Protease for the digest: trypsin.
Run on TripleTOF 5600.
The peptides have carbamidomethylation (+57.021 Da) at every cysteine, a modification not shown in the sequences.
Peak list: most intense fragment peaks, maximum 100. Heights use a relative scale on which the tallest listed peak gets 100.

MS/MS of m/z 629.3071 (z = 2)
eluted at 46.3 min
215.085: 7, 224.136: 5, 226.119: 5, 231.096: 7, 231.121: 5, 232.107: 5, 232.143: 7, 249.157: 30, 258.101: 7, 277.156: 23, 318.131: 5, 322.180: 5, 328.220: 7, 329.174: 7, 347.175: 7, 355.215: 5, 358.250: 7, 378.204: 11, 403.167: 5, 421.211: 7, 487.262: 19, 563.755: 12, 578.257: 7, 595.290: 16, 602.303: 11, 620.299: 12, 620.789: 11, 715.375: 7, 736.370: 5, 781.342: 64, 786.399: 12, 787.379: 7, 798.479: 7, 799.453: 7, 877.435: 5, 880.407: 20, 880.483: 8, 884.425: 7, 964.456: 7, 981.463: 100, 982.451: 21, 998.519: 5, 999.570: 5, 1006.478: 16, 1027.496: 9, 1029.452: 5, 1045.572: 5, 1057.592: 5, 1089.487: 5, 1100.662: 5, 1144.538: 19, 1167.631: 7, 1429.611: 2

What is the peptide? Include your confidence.
IYTVGESFEGR (99%)

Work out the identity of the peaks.
981.46 → y9
781.34 → y7
249.16 → a2
277.16 → b2
880.41 → y8
1144.54 → y10
595.29 → y5
620.30 → p-H2O^2
563.76 → y10-H2O^2
378.20 → b3
620.79 → p-NH3^2
232.14 → y2
421.21 → int(YTVG)
578.26 → y5-NH3
964.46 → y9-NH3

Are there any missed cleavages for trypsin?
No site was missed.

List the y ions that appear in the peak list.
y2, y5, y7, y8, y9 and y10.

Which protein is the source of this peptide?
Carboxypeptidase E (LOC118936622, A0A8K9XP44), residues 57 to 67 (shared; other genes: 1).

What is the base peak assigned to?
That's y9 at m/z 981.463, in other words the last 9 residues (TVGESFEGR), charge 1+.